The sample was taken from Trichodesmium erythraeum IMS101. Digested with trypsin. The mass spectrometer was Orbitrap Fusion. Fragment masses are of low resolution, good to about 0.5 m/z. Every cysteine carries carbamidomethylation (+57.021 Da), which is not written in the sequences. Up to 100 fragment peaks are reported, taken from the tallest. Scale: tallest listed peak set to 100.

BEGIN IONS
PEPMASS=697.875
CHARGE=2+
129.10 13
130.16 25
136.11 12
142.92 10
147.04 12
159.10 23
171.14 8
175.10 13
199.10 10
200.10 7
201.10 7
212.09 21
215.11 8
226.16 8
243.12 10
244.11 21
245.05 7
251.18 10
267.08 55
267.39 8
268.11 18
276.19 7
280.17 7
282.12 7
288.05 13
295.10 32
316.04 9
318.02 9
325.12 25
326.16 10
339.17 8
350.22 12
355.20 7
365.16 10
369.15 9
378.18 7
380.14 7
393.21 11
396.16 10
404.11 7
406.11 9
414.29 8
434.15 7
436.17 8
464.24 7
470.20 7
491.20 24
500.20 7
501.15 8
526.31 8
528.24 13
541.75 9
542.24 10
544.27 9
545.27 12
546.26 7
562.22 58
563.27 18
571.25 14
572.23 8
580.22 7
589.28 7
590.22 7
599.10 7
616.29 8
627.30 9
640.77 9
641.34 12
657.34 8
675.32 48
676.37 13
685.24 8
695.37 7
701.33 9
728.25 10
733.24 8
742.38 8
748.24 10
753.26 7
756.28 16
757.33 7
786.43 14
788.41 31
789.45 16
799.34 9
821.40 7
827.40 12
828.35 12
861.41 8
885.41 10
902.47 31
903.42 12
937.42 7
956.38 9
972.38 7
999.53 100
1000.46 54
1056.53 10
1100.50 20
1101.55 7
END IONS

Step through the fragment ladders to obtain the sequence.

Neutral precursor mass: 1393.735 Da, from m/z 697.875 at charge 2+.

y-ion series, C-terminus onward, starting at 19.018 (water plus a proton):
y1 175.10: +156.08 = R
y2 276.19: +101.09 = T
y3 404.11: +127.92 = K/Q
y4 491.20: +87.09 = S
y5 562.22: +71.02 = A
y6 675.32: +113.10 = L/I
y7 788.41: +113.09 = L/I
y8 902.47: +114.06 = N
y9 999.53: +97.06 = P
y10 1100.50: +100.97 = T
Last y ion to MH+: 294.24 = a mass that would fit F + F, or F + M(+15.99), or M + Y, or M(+15.99) + M(+15.99)

b fragments, read from the N-terminus, starting with one proton (1.007):
b2 295.10: +294.09 = a mass that would fit F + F, or F + M(+15.99), or M + Y, or M(+15.99) + M(+15.99)
b3 396.16: +101.06 = T

From these steps alone: [294.09 Da]TPNLLAS(K/Q)TR. Each L may be isoleucine.

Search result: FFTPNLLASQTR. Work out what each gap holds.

294.09: FF, 294.137 by calculation
Whole peptide: calculated 1393.735 Da, measured 1393.735.

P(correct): 0.99
Peak identities: 175.10 -> y1, 276.19 -> y2, 404.11 -> y3, 491.20 -> y4, 562.22 -> y5, 675.32 -> y6, 788.41 -> y7, 902.47 -> y8, 999.53 -> y9, 500.20 -> y9++, 1100.50 -> y10, 295.10 -> b2, 396.16 -> b3, 544.27 -> y5-H2O, 545.27 -> y5-NH3, 657.34 -> y6-H2O, 885.41 -> y8-NH3, 378.18 -> b3-H2O, 589.28 -> b5-H2O, 267.08 -> a2, 563.27 -> y5 iso1, 676.37 -> y6 iso1, 789.45 -> y7 iso1, 903.42 -> y8 iso1, 1000.46 -> y9 iso1